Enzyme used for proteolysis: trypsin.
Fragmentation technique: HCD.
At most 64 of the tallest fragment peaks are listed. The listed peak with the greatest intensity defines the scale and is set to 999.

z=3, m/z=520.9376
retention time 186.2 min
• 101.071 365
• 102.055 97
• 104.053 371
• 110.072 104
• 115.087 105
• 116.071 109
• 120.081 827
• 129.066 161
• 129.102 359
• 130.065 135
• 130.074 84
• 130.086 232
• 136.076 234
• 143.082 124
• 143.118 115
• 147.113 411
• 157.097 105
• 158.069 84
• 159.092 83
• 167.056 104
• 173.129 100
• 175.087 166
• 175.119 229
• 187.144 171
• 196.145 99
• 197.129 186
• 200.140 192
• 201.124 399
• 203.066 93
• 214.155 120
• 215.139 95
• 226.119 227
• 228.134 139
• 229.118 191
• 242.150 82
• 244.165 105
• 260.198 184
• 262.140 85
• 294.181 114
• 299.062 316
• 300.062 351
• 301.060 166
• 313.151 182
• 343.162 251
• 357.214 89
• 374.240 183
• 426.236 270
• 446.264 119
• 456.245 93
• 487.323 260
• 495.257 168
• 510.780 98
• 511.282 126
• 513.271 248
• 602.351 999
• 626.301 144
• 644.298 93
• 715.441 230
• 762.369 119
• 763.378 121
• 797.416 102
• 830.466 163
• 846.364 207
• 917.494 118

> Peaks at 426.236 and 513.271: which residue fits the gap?
Here the gap is 87.035, a match for serine (S) with its residue mass of 87.032.

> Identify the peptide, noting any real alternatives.
SPQISMSDIDLNLK
How sure: very high, 99%

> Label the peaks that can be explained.
101.071,immonium Q
104.053,immonium M
129.102,y1-H2O
130.086,y1-NH3
147.113,y1
157.097,a2
244.165,y4(2+)
260.198,y2
313.151,b3
343.162,internal DLN
357.214,y3-NH3
374.240,y3
426.236,b4
456.245,internal IDLN
487.323,y4
495.257,b5-H2O
513.271,b5
602.351,y5
626.301,b6-H2O
715.441,y6
830.466,y7
846.364,b8
917.494,y8

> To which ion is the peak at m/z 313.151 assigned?
That's b3 at m/z 313.151, in other words the first 3 residues (SPQ), charge 1+.

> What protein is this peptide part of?
Neuroblast differentiation-associated protein AHNAK (AHNAK, Q09666), residues 4516 to 4529.

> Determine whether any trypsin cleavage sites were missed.
There are none.

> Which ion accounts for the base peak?
The peak at m/z 602.351 belongs to y5, i.e. the last 5 residues (DLNLK), charge 1+.